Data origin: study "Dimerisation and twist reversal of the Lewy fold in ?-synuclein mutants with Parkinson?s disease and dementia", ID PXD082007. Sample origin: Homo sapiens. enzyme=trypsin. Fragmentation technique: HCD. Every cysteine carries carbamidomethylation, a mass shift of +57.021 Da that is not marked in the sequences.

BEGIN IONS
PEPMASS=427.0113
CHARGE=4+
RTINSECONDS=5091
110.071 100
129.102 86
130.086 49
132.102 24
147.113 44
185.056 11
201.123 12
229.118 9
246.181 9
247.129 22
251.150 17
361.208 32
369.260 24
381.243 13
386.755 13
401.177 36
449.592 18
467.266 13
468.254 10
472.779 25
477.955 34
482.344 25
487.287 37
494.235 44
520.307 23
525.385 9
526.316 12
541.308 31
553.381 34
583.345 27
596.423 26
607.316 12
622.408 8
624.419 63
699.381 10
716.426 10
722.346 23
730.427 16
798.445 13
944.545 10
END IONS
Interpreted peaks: 147.113 y1 +K, 246.181 y2 +V, 386.755 y7^2+, 944.545 y9 +GN[Deamidated], 472.779 y9^2+, 541.308 y10^2+ +H, 361.208 y10^3+, 369.260 b3 +RVL, 482.344 b4 +I, 553.381 b5 +A, 624.419 b6 +A, 381.243 b7^2+ +H, 467.266 b9^2+ +GN[Deamidated], 449.592 b13^3+, 730.427 b14^2+ +I, 487.287 b14^3+, 520.307 b15^3+ +V, 129.102 y1-18, 130.086 y1-17, 716.426 y14-18^2+, 525.385 a5, 596.423 a6, 201.123 int SL, 110.071 immonium H
Proposed sequence: RVLIAAHGN[Deamidated]SLRGIVK - 98%
Theoretical neutral mass: 1704.0159 Da; Matched intensity: 70%; Cleavages seen: 9 of 15; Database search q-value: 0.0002; Measured neutral mass: 1704.016 Da